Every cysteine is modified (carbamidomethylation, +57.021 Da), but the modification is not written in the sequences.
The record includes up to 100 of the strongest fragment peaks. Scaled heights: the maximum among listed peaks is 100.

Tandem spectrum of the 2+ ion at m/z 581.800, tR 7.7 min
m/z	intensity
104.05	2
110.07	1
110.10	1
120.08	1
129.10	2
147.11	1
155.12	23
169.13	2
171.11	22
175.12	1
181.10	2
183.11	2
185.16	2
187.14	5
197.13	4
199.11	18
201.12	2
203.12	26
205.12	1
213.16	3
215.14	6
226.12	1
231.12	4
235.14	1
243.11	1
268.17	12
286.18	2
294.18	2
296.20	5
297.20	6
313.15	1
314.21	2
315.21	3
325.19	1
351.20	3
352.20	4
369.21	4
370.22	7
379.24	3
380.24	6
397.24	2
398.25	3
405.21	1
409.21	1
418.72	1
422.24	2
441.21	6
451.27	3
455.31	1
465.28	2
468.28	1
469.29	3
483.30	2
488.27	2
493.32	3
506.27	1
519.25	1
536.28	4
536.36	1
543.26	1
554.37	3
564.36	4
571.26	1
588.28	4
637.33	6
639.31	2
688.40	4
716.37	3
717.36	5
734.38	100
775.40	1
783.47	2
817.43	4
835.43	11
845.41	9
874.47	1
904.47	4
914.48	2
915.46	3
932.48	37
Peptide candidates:
1. VMPTPTNQFK, 99%
Modified residues: none; Calculated monoisotopic mass: 1161.5852 Da; Backbone bonds with an ion: 8 of 9; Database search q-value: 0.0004; Precursor neutral mass: 1161.585 Da
Matched peaks: Imm-M (104.05), Imm-F (120.08), y1-H2O (129.10), y1 (147.11), PT-CO internal (171.11), PT-H2O internal (181.10), PT internal (199.11), a2 (203.12), b2 (231.12), NQ internal (243.11), y2 (294.18), PTN internal (313.15), y3-NH3 (405.21), y7-H2O 2+ (409.21), y3 (422.24), PTNQ internal (441.21), y4-NH3 (519.25), y4 (536.28), PTNQF internal (588.28), y5 (637.33), PTPTNQ internal (639.31), y6-H2O (716.37), y6-NH3 (717.36), y6 (734.38), y7 (835.43), y8-H2O (914.48), y8-NH3 (915.46), y8 (932.48)

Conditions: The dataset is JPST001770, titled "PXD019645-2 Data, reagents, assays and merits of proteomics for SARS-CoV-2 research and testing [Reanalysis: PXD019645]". Proteins were proteolysed with trypsin. These spectra were measured on Orbitrap Fusion Lumos.